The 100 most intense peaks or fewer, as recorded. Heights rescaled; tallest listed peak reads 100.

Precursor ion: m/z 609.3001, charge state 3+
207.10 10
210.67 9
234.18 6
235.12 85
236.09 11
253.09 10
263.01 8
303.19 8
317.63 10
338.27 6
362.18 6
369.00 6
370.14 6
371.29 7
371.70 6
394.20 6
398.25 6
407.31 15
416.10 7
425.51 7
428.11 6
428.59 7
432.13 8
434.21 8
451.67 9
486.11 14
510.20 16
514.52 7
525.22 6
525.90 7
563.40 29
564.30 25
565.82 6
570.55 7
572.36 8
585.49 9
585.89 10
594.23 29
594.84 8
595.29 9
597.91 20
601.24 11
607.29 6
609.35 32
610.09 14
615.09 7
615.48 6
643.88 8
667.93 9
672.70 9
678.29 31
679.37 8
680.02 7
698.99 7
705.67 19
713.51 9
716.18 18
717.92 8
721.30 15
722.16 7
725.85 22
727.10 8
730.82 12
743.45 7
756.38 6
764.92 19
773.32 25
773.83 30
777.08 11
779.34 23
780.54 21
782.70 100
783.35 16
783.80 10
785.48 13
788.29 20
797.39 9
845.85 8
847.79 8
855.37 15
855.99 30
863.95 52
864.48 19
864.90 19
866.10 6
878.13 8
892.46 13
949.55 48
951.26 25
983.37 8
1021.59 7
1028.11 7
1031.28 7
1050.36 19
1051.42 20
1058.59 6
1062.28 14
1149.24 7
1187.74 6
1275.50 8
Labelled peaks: 303.19 = y2 +QR, 416.10 = y3 +L, 563.40 = y4 +F, 678.29 = y5 +D, 779.34 = y6 +T, 892.46 = y7 +L, 949.55 = y8 +G, 1050.36 = y9 +T, 525.90 = y9++, 1187.74 = y10 +H, 594.23 = y10++, 725.85 = y12++ +FD, 782.70 = y13++ +N, 863.95 = y14++ +Y, 263.01 = b2 +VY, 705.67 = b12++, 398.25 = y3-H2O, 235.12 = a2, 679.37 = y5 isotope
Putative IDs:
- VYNFDHTGLTDFLQR (very strong)
Chemical formula: C83H120N22O25
Mass error: -0.6 ppm
Precursor neutral mass: 1824.878 Da
Termini: one end was not made by the enzyme
Residues the ladder does not order: F4-D5, Q14-R15

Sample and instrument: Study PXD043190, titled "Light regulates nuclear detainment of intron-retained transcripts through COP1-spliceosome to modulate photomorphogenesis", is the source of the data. The sample material stems from Arabidopsis thaliana. Recorded for this sample: genotype: DCS6 overexpression (YFP tag); treatment: immunoprecipitation bait DCS6 (YFP tag). Digest: trypsin. The spectra come from Orbitrap Fusion, and fragmentation was by HCD. Fragment masses are of low resolution, good to about 0.5 m/z.